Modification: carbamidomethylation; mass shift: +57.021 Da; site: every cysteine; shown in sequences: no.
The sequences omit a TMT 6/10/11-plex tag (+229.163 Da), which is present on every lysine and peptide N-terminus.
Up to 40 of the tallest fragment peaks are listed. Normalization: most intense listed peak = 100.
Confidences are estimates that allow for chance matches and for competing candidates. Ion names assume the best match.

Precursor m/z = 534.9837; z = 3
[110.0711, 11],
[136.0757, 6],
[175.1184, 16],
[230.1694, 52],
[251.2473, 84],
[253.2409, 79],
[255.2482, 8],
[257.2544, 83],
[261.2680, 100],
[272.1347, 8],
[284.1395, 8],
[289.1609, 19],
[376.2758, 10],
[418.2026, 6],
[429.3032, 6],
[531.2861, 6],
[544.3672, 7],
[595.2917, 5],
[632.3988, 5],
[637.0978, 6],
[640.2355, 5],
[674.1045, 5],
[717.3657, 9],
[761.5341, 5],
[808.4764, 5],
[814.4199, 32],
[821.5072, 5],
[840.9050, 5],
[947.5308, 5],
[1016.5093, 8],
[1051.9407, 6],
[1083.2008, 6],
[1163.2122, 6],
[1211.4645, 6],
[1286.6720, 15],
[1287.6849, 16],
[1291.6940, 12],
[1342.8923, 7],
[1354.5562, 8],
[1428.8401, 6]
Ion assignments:
  175.1184 y1
  289.1609 y2
  418.2026 y3
  531.2861 y4
  717.3657 y5
  814.4199 y6
  1016.5093 y8
  272.1347 y2-NH3
  230.1694 tag ion
Likeliest peptide: KTTPWLENR [confident, 99%]
Modified residues: only the fixed ones; Formula: C67[13C]8H121N17[15N]2O19; Error: -0.2 ppm; Explained intensity: 23%; Cleavages seen: 7 of 8; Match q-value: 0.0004; Source protein: Actinin alpha (MGAL_10B074205, A0A8B6H3U1)

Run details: This sample is of Mytilus galloprovincialis origin. The digesting enzyme was trypsin. These spectra were measured on LTQ Orbitrap Elite.